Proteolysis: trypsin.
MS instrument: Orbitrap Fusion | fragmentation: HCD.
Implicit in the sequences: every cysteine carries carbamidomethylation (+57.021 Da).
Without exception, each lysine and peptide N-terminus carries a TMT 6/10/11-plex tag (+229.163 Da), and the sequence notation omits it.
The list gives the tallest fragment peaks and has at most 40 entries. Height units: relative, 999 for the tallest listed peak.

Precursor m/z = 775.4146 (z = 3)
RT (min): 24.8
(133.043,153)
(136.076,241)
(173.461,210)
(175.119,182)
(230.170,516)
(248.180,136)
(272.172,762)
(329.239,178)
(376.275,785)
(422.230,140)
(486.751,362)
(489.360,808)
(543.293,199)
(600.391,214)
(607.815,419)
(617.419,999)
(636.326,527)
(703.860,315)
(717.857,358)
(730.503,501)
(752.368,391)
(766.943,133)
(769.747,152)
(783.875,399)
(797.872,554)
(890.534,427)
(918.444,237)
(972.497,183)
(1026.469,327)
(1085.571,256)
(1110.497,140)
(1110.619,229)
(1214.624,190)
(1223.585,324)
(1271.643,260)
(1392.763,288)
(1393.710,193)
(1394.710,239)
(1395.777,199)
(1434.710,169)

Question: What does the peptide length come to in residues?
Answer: It contains 15 residues.

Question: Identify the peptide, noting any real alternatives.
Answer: RQEAEELEGYCIQLK
Reliability: 0.99
Alternative assignments: none

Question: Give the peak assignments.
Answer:
ion	m/z
C(cam) immonium	133.043
Y immonium	136.076
tag ion	230.170
y1	376.275
b5^2+	422.230
b6^2+	486.751
y2	489.360
b7^2+	543.293
y3-17	600.391
b8^2+	607.815
y3	617.419
b9^2+	636.326
b10^2+	717.857
y4	730.503
p-17^3+	769.747
b11^2+	797.872
y5	890.534
b13^2+	918.444
b6	972.497
b7	1085.571
y7	1110.619
b8	1214.624
b9	1271.643
b10	1434.710

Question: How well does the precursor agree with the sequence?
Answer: The calculated m/z is 775.4155, so the error is -1.2 ppm.

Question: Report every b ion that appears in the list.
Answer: b5, b6, b7, b8, b9, b10, b11 and b13.

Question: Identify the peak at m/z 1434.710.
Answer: The peak at m/z 1434.710 belongs to b10, i.e. the first 10 residues (RQEAEELEGY), charge 1+.

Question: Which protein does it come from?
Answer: Testis-specific serine kinase substrate (TSKS, Q9UJT2), residues 179 to 193.